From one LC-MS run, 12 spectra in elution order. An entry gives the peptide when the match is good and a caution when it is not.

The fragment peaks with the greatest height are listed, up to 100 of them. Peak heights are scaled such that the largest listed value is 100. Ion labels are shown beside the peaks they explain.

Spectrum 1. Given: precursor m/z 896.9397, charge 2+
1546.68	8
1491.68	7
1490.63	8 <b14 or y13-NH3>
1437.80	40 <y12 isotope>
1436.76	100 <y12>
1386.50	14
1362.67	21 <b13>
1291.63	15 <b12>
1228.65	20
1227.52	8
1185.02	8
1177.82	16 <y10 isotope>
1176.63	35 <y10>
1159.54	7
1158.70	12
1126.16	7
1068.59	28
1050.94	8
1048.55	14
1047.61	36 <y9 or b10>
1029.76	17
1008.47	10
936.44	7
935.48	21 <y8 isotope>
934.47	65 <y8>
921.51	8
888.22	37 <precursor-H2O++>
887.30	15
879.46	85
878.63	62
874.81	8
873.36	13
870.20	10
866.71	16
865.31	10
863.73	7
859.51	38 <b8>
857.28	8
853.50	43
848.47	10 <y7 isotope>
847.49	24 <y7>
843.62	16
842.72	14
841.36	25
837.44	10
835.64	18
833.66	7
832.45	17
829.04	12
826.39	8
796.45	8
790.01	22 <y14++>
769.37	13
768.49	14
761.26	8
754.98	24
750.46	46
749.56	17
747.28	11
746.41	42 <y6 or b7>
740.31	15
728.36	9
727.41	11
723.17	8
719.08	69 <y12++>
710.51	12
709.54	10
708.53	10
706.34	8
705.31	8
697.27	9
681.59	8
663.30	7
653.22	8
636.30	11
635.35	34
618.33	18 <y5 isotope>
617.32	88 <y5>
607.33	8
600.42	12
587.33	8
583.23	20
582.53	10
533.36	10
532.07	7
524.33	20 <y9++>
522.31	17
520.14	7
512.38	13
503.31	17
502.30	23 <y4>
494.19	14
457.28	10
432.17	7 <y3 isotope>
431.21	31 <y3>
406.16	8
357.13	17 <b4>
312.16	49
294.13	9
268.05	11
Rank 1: LTAAPYELSTEN[Deamidated]AQQR
Probability: 55%

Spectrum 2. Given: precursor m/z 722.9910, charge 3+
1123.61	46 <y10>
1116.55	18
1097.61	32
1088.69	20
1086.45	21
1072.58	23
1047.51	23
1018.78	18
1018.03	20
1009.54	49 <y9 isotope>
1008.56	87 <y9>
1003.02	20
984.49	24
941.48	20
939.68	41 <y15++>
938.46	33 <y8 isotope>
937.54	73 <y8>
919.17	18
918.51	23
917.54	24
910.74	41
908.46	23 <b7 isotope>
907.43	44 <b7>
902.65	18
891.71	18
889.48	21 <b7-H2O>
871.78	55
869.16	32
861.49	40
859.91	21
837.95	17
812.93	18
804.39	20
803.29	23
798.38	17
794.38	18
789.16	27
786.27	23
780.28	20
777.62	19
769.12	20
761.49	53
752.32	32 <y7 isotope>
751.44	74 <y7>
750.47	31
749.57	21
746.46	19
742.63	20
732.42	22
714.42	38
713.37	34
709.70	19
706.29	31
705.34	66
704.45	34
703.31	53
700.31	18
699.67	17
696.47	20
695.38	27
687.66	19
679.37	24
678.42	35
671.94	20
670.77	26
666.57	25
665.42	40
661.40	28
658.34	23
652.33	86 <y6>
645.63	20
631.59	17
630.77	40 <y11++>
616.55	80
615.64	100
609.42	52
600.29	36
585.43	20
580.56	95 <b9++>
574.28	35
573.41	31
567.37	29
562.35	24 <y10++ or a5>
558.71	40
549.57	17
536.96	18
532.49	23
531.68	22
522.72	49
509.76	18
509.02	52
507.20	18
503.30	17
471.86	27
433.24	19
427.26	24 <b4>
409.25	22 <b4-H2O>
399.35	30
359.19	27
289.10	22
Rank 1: AFAHYWMHN[Deamidated]AWVTMSGEK
Probability: 98%
Modified residues: deamidation on N9
Source protein: Cysteine--tRNA ligase (cysS, U1GFK1)
Residues: 253-270
Organism: Cutibacterium granulosum

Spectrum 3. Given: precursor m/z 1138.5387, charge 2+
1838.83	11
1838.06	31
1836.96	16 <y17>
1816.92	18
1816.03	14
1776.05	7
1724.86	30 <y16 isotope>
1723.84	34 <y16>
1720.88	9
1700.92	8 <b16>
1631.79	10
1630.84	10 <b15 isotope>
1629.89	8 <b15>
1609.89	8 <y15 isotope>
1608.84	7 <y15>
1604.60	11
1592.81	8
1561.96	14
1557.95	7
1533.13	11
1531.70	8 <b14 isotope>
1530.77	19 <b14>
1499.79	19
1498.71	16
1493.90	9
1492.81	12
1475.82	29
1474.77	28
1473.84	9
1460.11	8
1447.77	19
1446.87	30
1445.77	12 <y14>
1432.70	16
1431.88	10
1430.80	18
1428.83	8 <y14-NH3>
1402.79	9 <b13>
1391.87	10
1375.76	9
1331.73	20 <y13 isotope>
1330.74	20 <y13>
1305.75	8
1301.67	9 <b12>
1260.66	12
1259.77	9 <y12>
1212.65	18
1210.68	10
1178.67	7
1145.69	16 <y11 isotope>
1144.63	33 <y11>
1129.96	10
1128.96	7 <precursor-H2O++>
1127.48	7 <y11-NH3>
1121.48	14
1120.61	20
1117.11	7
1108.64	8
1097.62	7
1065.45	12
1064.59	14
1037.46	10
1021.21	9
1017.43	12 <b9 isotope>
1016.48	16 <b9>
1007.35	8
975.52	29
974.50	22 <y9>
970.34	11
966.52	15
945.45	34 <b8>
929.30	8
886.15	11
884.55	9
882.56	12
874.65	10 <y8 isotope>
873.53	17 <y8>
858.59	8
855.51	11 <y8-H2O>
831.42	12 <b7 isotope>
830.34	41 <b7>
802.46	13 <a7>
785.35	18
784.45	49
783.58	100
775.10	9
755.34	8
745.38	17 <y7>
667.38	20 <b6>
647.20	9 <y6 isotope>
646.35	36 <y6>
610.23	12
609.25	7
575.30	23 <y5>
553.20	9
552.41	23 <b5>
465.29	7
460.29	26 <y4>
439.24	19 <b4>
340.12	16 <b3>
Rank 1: AMHVIDYDADGLTQVADGVER via the M+1 peak
Probability: 99%
Modified residues: none
Source protein: Histidinol dehydrogenase (hisD, U1FEI4)
Residues: 394-414
Organism: Cutibacterium granulosum

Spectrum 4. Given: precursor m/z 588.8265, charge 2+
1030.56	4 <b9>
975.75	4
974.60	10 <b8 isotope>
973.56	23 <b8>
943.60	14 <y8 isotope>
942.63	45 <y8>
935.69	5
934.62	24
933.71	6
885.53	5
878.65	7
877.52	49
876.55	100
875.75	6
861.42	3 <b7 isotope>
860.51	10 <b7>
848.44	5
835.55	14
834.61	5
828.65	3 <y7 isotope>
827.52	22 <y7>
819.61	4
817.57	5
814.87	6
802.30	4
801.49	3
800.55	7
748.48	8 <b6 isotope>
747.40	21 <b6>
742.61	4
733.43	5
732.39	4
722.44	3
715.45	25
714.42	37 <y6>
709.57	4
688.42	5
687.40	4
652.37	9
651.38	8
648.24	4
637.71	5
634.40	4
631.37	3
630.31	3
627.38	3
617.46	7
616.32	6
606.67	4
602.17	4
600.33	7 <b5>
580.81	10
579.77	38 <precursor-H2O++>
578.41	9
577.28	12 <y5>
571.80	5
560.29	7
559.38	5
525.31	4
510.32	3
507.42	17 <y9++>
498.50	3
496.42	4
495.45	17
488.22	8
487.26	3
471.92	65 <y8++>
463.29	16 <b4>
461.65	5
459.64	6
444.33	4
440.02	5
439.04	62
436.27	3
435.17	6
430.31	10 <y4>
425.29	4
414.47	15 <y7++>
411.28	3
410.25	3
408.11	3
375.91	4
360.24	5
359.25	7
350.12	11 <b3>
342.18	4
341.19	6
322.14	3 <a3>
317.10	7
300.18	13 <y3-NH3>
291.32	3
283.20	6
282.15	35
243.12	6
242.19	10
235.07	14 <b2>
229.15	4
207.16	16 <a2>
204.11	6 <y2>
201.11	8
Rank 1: YAN[Deamidated]LHFLIGK
Probability: 99%
Modified residues: deamidation on N3
Source protein: Large ribosomal subunit protein uL1 (rplA, U1GDZ8)
Residues: 167-176
Organism: Cutibacterium granulosum

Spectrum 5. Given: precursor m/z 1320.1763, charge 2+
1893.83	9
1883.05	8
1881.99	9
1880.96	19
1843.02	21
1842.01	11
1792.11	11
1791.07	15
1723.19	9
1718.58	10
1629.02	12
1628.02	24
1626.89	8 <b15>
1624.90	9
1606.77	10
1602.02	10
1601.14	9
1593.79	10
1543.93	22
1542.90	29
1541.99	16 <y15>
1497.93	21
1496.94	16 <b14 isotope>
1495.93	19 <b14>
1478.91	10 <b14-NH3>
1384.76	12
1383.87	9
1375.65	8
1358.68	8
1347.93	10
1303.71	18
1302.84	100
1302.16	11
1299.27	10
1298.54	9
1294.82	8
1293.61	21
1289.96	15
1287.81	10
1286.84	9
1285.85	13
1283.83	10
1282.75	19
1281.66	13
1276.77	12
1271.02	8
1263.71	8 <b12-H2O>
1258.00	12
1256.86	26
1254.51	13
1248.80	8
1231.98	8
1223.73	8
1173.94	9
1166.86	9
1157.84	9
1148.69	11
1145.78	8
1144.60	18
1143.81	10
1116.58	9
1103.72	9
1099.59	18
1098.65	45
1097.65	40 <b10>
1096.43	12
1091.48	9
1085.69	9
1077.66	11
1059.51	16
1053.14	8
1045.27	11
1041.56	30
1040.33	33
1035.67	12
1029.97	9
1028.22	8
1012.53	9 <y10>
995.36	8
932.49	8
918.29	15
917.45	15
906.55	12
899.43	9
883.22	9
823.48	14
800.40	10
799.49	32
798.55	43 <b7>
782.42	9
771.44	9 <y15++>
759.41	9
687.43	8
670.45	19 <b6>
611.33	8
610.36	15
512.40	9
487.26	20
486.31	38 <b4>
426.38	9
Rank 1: RTIDAIQPSDLATIMYTSGTTGTPK via the M+1 peak
Probability: 85%
Other possibilities: RTIDAIQ[Deamidated]PSDLATIMYTSGTTGTPK (5%)
Deamidation and a 13C precursor both add about 1 Da.
Modified residues: none

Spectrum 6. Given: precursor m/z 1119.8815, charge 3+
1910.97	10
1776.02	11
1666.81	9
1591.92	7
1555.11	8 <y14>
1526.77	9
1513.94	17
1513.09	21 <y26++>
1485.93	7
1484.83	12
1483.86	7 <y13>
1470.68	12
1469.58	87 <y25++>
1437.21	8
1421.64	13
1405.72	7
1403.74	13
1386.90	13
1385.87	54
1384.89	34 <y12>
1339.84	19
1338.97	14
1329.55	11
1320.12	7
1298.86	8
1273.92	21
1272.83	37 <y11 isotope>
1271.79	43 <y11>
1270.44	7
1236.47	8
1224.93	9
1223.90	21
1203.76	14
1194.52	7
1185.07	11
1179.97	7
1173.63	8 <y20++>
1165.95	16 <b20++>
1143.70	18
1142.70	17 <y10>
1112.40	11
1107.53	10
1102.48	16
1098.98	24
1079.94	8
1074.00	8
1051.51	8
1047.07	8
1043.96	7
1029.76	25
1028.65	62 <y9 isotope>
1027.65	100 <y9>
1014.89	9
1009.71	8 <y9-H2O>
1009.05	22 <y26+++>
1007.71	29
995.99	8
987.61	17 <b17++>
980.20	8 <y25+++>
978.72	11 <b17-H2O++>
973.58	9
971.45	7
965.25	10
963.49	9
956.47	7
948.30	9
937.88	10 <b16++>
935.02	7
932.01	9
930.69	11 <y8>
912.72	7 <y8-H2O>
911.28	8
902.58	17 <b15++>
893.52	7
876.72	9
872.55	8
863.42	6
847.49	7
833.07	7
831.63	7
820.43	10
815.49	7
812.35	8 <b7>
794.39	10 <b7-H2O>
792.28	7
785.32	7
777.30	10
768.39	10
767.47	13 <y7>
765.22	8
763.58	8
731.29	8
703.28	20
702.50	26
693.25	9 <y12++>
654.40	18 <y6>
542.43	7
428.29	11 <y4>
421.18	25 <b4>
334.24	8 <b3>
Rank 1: GYLSPYMVTDQDR[Deamidated]M[Oxidation]EAVIEDPYILIHSGK
Probability: 90%
Modified residues: citrullination on R13 and oxidation on M14

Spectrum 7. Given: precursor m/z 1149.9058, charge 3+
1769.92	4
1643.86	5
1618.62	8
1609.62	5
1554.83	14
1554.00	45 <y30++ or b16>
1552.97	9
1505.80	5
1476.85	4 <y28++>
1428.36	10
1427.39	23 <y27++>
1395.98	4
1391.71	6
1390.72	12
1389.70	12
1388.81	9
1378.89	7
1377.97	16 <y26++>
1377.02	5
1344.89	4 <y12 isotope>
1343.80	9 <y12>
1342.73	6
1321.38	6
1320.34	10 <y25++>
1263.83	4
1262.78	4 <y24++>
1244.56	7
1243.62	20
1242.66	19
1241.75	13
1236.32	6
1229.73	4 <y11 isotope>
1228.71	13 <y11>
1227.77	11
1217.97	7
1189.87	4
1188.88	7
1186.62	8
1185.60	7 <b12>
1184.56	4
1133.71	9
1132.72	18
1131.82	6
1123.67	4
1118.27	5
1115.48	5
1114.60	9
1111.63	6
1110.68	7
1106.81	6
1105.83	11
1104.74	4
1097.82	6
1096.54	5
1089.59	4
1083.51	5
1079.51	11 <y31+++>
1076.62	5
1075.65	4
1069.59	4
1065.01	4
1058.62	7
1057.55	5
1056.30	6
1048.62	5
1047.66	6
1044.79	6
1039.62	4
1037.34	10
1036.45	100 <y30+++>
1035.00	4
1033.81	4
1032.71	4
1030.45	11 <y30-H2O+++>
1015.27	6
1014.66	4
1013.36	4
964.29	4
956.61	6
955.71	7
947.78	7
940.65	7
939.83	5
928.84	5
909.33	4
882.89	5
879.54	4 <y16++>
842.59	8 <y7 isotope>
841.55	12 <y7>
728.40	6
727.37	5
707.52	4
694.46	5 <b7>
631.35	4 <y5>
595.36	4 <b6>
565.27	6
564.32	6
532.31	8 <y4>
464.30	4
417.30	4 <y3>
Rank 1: IVEPGVVDDM[Oxidation]GGPASIHIGMLDGSQN[Deamidated]PIVDEIR
Probability: 15%
Other possibilities: IVEPGVVDDM[Oxidation]GGPASIHIGMLDGSQNPIVDEIR via the M+1 peak (15%)

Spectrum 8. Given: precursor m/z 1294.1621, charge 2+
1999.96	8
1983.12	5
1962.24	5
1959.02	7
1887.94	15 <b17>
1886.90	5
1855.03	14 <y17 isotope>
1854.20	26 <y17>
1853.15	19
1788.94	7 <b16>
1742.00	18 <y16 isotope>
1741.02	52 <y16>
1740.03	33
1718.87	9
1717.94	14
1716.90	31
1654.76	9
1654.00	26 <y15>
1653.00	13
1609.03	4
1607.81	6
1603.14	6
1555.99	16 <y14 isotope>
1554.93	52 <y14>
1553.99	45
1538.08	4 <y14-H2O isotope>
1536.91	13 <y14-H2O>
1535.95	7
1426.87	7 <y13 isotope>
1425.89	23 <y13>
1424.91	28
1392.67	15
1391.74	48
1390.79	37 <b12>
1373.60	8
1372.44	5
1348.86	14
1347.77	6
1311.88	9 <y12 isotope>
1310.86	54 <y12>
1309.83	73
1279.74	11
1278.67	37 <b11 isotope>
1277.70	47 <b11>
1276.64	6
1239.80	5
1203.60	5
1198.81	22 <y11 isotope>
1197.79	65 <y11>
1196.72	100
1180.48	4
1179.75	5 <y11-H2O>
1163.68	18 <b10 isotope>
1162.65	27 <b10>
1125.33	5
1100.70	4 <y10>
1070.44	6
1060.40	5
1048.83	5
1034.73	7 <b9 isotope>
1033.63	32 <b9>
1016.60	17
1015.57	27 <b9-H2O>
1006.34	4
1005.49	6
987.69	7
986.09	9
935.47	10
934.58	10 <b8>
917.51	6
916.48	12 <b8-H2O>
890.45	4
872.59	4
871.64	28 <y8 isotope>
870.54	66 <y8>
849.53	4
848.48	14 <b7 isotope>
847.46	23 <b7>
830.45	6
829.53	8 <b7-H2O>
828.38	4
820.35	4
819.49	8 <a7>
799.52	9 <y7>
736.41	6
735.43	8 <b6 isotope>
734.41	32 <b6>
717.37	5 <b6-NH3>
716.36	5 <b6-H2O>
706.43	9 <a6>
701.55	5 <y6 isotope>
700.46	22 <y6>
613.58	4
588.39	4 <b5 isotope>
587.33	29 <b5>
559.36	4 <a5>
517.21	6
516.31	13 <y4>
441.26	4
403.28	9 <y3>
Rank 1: YASQHFLSVEDLPN[Deamidated]DAVLAIVER
Probability: 75%
Other possibilities: YASQHFLSVEDLPNDAVLAIVER via the M+1 peak (10%)
Deamidation and a 13C precursor both add about 1 Da.
Source protein: Aspartate carbamoyltransferase (pyrB, U1FFD6)
Residues: 13-35
Organism: Cutibacterium granulosum

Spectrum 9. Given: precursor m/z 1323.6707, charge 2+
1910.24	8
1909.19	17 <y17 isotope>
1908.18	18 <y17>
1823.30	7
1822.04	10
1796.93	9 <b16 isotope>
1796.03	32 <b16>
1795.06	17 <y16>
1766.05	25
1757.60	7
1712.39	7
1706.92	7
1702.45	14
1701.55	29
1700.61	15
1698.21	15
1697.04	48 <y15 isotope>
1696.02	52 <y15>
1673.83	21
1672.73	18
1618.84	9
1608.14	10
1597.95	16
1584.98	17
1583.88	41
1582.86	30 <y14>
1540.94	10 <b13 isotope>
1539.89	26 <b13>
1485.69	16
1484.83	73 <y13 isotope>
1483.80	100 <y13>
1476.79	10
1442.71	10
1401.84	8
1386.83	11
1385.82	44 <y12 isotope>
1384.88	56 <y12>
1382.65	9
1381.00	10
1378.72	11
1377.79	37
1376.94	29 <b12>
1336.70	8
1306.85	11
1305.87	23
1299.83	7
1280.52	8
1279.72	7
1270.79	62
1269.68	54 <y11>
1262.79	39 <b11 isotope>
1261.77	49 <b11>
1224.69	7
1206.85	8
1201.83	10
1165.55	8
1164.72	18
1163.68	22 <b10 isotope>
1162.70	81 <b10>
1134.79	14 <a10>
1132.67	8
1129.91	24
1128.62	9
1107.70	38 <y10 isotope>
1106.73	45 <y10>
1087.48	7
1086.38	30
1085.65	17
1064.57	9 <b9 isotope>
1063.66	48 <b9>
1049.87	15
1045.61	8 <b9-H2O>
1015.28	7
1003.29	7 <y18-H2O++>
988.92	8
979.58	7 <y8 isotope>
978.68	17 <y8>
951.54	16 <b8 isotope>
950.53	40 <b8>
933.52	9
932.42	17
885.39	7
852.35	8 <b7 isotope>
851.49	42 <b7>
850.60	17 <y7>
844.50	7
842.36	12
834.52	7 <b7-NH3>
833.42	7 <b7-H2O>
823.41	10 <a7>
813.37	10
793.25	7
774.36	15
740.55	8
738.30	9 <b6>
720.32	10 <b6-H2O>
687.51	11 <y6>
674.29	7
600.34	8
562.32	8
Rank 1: MEQPHDLVLVVDYGAQYSQLIAR via the M+1 peak
Probability: 70%
Other possibilities: MEQPHDLVLVVDYGAQ[Deamidated]YSQLIAR (10%)
Deamidation and a 13C precursor both add about 1 Da.

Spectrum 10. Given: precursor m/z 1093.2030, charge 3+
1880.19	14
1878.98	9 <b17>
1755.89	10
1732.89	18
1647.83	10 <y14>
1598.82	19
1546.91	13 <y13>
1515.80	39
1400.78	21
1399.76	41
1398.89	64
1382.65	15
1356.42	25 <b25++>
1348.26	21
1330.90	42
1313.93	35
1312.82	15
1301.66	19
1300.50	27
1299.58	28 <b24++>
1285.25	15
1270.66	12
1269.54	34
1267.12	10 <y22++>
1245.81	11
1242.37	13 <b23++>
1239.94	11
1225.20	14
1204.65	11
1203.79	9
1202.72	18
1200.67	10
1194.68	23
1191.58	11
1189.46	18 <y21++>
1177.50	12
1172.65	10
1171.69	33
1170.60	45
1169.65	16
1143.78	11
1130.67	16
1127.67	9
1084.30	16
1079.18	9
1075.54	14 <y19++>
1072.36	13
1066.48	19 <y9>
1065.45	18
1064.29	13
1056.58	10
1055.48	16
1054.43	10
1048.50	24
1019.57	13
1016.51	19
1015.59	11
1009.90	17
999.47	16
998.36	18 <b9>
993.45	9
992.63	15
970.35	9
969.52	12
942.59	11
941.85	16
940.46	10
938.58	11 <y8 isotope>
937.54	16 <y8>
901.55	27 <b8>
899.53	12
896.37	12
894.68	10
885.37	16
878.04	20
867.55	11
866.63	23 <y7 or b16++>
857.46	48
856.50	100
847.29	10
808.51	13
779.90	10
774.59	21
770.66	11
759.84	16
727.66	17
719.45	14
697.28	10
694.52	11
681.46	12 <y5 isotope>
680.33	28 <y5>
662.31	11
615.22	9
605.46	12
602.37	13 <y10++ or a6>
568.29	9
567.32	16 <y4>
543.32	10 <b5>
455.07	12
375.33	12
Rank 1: DELANSDRPMSGLMLTFPVHQ[Deamidated]AADILFC[Carbamidomethyl]K
Probability: 55%

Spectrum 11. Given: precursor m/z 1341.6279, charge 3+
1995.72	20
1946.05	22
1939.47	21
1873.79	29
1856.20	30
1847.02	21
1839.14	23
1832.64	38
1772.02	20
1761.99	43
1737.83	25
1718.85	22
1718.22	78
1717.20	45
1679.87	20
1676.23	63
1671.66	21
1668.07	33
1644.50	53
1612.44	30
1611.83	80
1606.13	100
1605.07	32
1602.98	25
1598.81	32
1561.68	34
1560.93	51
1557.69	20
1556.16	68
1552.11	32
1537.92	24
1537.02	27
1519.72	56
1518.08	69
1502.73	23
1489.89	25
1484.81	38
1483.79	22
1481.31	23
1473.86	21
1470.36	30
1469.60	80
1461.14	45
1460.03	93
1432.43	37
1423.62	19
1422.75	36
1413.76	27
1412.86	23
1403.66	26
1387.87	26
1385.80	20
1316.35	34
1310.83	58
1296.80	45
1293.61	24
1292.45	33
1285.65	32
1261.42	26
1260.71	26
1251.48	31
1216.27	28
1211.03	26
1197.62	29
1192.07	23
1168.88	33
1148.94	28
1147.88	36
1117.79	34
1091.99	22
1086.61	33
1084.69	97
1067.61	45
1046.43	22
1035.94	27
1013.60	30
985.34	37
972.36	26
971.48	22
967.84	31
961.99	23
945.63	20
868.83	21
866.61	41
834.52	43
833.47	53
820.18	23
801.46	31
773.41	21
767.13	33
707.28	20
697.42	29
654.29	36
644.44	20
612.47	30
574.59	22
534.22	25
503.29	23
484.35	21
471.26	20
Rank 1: no confident match

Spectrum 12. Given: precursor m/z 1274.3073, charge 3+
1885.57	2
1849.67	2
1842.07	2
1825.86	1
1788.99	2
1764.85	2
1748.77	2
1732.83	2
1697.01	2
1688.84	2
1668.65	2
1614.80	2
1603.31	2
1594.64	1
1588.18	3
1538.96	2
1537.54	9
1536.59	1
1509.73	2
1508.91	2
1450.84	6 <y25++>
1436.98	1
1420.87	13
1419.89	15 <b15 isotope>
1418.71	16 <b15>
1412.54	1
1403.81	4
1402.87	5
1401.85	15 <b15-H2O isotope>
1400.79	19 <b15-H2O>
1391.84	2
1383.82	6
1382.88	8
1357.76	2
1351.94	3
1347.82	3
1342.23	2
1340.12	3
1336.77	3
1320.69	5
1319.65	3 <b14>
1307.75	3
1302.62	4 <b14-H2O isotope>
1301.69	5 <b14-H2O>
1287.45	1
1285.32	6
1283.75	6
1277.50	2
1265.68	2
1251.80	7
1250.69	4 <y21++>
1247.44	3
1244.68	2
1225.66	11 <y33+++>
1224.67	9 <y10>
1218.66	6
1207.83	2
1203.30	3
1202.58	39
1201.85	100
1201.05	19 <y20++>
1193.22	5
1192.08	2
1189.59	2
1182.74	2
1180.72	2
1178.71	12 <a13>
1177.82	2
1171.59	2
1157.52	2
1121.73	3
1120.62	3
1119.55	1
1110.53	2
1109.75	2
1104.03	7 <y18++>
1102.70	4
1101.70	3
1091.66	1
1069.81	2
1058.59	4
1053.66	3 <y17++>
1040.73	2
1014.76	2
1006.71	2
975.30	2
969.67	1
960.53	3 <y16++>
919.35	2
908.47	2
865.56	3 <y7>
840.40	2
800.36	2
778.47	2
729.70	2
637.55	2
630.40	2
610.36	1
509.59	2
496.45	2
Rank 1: SGVTVTAMGDSLSLVPPTWRPDLVDPFDYVEEVAR via the M+2 peak
Probability: 90%
Modified residues: none
Source protein: Phenylalanine--tRNA ligase beta subunit (pheT, U1GEQ8)
Residues: 463-497
Organism: Cutibacterium granulosum

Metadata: Species of origin: Cutibacterium granulosum DSM 20700. The sample was digested using trypsin. The instrument was Orbitrap Fusion Lumos, and the fragmentation method was CID. Fragment tolerance: 0.5 m/z.